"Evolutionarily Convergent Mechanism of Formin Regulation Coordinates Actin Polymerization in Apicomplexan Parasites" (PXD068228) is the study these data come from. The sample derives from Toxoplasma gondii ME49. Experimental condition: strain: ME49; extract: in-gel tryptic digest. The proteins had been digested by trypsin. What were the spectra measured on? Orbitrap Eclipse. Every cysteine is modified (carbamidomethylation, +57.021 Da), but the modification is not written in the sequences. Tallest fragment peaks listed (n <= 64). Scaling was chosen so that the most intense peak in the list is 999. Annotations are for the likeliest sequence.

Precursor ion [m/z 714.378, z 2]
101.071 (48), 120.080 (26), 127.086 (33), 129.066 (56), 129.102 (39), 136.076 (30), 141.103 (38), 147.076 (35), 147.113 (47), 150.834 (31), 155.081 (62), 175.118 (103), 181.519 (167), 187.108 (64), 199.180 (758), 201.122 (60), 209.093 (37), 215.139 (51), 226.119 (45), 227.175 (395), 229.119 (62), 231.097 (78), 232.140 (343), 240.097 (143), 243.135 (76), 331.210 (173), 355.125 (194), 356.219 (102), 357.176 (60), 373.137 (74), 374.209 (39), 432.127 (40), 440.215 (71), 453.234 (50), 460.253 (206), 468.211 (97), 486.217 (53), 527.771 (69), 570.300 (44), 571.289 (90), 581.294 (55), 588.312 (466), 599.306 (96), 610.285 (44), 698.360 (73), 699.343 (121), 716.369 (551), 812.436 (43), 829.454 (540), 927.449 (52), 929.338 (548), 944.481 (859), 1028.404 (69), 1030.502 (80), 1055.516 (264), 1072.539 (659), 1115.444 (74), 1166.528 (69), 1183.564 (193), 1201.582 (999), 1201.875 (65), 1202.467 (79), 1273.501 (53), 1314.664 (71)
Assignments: 175.118 = y1 +R, 232.140 = y2 +G, 331.210 = y3 +V, 460.253 = y4 +E, 588.312 = y5 +Q, 716.369 = y6 +Q, 829.454 = y7 +L, 944.481 = y8 +D, 1072.539 = y9 +Q, 1201.582 = y10 +E, 1314.664 = y11 +L, 227.175 = b2 +LL, 356.219 = b3 +E, 599.306 = b5 +QD, 570.300 = y5-H2O, 571.289 = y5-NH3, 698.360 = y6-H2O, 699.343 = y6-NH3, 927.449 = y8-NH3, 1055.516 = y9-NH3, 527.771 = y9-H2O++, 1183.564 = y10-H2O, 581.294 = b5-H2O, 199.180 = a2, 201.122 = DL-CO internal, 215.139 = LE-CO internal, 229.119 = DL internal, 243.135 = LE internal, 355.125 = EQD-H2O internal, 357.176 = QDL internal, 373.137 = EQD internal, 486.217 = LEQD internal, 101.071 = imm. Q
Assignment: LLEQDLQQEVGR - 0.99
Calculated monoisotopic mass: 1426.7416 Da; Share of listed intensity explained: 77%; Backbone bonds with an ion: 11 of 11; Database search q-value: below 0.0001; From protein: Chromodomain helicase DNA binding protein CHD1/SWI2/SNF2 (TGME49_258240, S8F110); Position in protein: 2016-2027; Precursor neutral mass: 1426.741 Da; Stretches of unproven order: none